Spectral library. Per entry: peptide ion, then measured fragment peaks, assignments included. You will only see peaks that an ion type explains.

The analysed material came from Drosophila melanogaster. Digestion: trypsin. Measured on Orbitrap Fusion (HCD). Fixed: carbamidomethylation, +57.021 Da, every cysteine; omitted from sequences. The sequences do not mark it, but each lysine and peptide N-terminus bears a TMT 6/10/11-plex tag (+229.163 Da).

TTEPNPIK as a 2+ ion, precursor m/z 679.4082
(230.17; 1000) <intact tag>
(586.41; 616) <y3>
(376.28; 525) <y1>
(797.51; 505) <y5>
(561.31; 467) <b3>
(772.40; 350) <b5>
(533.31; 306) <a3>
(331.22; 236) <b1>
(212.10; 208) <int(PN)>
(432.27; 158) <b2>
(670.40; 146) <precursor-H2O++>
(700.45; 100) <y4>
(658.36; 88) <b4>
(982.54; 86) <b7>
(744.41; 83) <a5>
(303.22; 80) <a1>
(954.54; 65) <a7>
(489.36; 54) <y2>
Confidence: 99%

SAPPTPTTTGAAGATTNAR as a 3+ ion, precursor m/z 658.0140
(683.39; 1000) <b5>
(388.24; 918) <b2>
(230.17; 730) <intact tag>
(690.35; 610) <y7>
(889.45; 568) <y10>
(175.12; 411) <y1>
(761.39; 383) <y8>
(665.38; 270) <b5-H2O>
(655.40; 222) <a5>
(562.29; 190) <y5>
(832.42; 166) <y9>
(990.50; 156) <y11>
(485.29; 155) <b3>
(171.11; 143) <int(PT-CO)>
(881.49; 130) <b7>
(159.08; 127) <int(TG)>
(615.32; 92) <y6-H2O>
(199.11; 90) <int(PT)>
(246.16; 86) <y2>
(317.20; 85) <b1>
(181.10; 83) <int(PT-H2O)>
(360.24; 83) <a2>
(672.34; 80) <y7-H2O>
Confidence: 99%

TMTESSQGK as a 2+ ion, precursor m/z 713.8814
(230.17; 1000) <intact tag>
(376.27; 273) <y1>
(866.41; 256) <b6>
(331.22; 218) <b1>
(692.35; 159) <b4>
(433.30; 141) <y2>
(735.42; 127) <y5>
(965.51; 121) <y7>
(462.26; 120) <b2>
(1096.55; 111) <y8>
(563.31; 93) <b3>
(994.47; 81) <b7>
(704.88; 74) <precursor-H2O++>
(648.39; 72) <y4>
(864.46; 60) <y6>
(303.22; 60) <a1>
(561.35; 55) <y3>
Confidence: 99%

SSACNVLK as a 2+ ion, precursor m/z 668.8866
(230.17; 1000) <intact tag>
(376.27; 333) <y1>
(848.41; 210) <b6>
(749.34; 205) <b5>
(489.36; 143) <y2>
(961.49; 138) <b7>
(317.20; 131) <b1>
(820.42; 102) <a6>
(635.30; 100) <b4>
(702.47; 86) <y4>
(404.23; 86) <b2>
(721.35; 58) <a5>
(659.88; 49) <precursor-H2O++>
(447.28; 47) <a3>
(289.21; 42) <a1>
(933.53; 42) <y6>
(475.27; 35) <b3>
(376.24; 30) <a2>
Confidence: 99%